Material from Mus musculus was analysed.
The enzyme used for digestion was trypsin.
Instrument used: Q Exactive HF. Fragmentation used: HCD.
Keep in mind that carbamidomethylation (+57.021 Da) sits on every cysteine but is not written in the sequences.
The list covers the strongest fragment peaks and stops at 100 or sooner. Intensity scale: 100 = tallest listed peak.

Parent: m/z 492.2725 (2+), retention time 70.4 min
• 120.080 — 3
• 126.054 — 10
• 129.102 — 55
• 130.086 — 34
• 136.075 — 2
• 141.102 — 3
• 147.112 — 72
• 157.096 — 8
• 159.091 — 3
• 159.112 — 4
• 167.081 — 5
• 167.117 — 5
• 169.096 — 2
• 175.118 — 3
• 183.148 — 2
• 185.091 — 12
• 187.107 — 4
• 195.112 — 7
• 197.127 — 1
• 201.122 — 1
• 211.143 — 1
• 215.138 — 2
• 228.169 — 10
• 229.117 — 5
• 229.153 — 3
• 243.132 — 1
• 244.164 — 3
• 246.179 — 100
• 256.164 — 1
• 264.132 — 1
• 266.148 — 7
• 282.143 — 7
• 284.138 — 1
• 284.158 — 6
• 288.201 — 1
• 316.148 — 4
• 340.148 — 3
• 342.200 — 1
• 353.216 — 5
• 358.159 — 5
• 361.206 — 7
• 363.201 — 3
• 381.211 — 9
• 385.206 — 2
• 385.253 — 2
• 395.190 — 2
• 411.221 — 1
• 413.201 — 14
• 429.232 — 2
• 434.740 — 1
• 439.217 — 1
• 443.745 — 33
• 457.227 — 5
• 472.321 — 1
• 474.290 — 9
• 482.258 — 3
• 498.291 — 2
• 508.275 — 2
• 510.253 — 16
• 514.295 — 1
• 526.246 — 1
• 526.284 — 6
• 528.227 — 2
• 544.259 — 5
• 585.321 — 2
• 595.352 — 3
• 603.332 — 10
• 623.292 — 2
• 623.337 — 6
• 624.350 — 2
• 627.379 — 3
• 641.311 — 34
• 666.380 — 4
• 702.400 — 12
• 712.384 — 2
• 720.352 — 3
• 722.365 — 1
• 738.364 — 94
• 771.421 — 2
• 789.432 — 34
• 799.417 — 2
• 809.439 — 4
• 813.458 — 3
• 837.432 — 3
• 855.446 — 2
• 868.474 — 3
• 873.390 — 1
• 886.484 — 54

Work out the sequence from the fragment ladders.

Precursor: m/z 492.2725; charge: 2+; neutral mass: 982.530 Da.

y ions, from the C-terminus, starting at water plus a proton (19.018):
y1 147.112: +128.094 = K
y2 246.179: +99.067 = V
y3 361.206: +115.027 = D
y4 474.290: +113.084 = L/I
y5 603.332: +129.042 = E
y6 702.400: +99.068 = V
y7 789.432: +87.032 = S
y8 886.484: +97.052 = P
MH+ - last y ion: 97.05 = P

In the b series, reading runs from the N-terminus and begins at a proton (1.007):
b2 195.112: +194.105 = tentatively P + P
b3 282.143: +87.031 = S
b4 381.211: +99.068 = V
b5 510.253: +129.042 = E
b6 623.337: +113.084 = L/I
b7 738.364: +115.027 = D
b8 837.432: +99.068 = V
Taking water and the last b ion from MH+ leaves 128.10 = K

matched_peptide = PPSVELDVK; calculated_mass = 982.534 Da. Telling L from I takes more than these masses.

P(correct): 99%
Identified fragments: y1 at 147.11, y2 at 246.18, y3 at 361.21, y4 at 474.29, y5 at 603.33, y6 at 702.40, y7 at 789.43, y8 at 886.48, y8^2+ at 443.75, b2 at 195.11, b3 at 282.14, b4 at 381.21, b5 at 510.25, b6 at 623.34, b7 at 738.36, b8 at 837.43, y1-H2O at 129.10, y1-NH3 at 130.09, y2-H2O at 228.17, y2-NH3 at 229.15, y5-H2O at 585.32, y7-H2O at 771.42, y8-H2O at 868.47, y8-H2O^2+ at 434.74, b3-H2O at 264.13, b4-H2O at 363.20, b7-H2O at 720.35, a2 at 167.12, a4 at 353.22, a5 at 482.26, a8 at 809.44, internal-PS-CO at 157.10, internal-SV-CO at 159.11, internal-PS-H2O at 167.08, internal-SV-H2O at 169.10, internal-PS at 185.09, internal-SV at 187.11, internal-VE-CO at 201.12, internal-EL-CO at 215.14, internal-VE at 229.12, internal-EL at 243.13, internal-PSV-H2O at 266.15, internal-PSV at 284.16, internal-SVE at 316.15, internal-ELD-H2O at 340.15, internal-VEL at 342.20, internal-ELD at 358.16, internal-PSVE at 413.20, internal-SVEL at 429.23, internal-VELD at 457.23, internal-PSVEL at 526.28, internal-PSVELD at 641.31